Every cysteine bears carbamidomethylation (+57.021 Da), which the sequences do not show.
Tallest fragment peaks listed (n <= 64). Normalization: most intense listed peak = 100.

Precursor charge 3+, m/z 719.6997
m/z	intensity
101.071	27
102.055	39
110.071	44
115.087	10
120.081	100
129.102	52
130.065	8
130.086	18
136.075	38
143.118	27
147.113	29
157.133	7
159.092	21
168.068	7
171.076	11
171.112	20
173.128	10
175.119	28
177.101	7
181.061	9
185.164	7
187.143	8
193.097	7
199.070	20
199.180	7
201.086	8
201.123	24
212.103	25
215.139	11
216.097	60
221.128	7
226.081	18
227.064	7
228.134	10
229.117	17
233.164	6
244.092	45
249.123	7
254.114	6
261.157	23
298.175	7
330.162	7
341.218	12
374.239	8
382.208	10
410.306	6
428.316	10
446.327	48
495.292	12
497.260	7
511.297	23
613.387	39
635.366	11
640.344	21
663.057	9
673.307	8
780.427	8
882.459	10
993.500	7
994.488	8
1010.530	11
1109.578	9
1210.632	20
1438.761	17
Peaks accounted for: 101.071 immonium Q | 102.055 immonium E | 110.071 immonium H | 120.081 immonium F | 129.102 y1-H2O+ | 130.086 y1-NH3+ | 147.113 y1+ | 173.128 int. TV-CO | 187.143 int. LT-CO | 201.123 int. TV | 215.139 int. LT | 216.097 a2+ | 221.128 int. TF-CO | 226.081 b2-H2O+ | 227.064 b2-NH3+ | 228.134 int. VQ | 229.117 int. LD | 244.092 b2+ | 249.123 int. TF | 261.157 y2+ | 374.239 y3+ | 497.260 y8-NH3++ | 511.297 y4+ | 640.344 y5+ | 882.459 y7+ | 993.500 y8-NH3+ | 1010.530 y8+ | 1109.578 y9+ | 1210.632 y10+ | 1438.761 y12+
Assignment: NENTFLDLTVQQ(+0.98)IEHLNK
Assignment confidence: good
Mods: deamidation on Q12
Chemical formula: C94H149N25O33
Precursor mass error: +1.1 ppm

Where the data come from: The sample is from Homo sapiens. Recorded for this sample: material: liver tissue; method: LC-MS/MS, Q Exactive HF. Digestion was done with trypsin. Ion dissociation was performed by HCD.